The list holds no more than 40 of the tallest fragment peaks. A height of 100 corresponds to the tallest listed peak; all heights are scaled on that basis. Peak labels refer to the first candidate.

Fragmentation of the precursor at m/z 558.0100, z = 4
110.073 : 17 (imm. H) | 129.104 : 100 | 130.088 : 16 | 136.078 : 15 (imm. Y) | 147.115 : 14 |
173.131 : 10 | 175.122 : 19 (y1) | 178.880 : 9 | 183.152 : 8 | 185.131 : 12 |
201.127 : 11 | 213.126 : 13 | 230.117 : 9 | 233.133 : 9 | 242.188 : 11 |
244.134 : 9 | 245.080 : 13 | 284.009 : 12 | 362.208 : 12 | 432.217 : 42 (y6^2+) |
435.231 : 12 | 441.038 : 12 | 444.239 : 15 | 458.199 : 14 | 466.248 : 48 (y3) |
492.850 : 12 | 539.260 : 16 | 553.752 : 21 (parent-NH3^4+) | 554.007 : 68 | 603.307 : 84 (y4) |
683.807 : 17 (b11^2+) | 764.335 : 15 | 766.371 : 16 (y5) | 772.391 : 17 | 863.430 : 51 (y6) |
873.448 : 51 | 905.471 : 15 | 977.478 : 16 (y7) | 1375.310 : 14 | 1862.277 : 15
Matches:
1) FN[Deamidated]MKKDEVC[Carbamidomethyl]VNPYHYQR - 70%
2) FNMKKDEVC[Carbamidomethyl]VNPYHYQR picked at isotope +1 - 10%
3) FNMKKDEVC[Carbamidomethyl]VN[Deamidated]PYHYQR - 10%
Organism: Homo sapiens; Neutral mass: 2228.011 Da

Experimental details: Sample organism: Homo sapiens. Fragmentation used: HCD.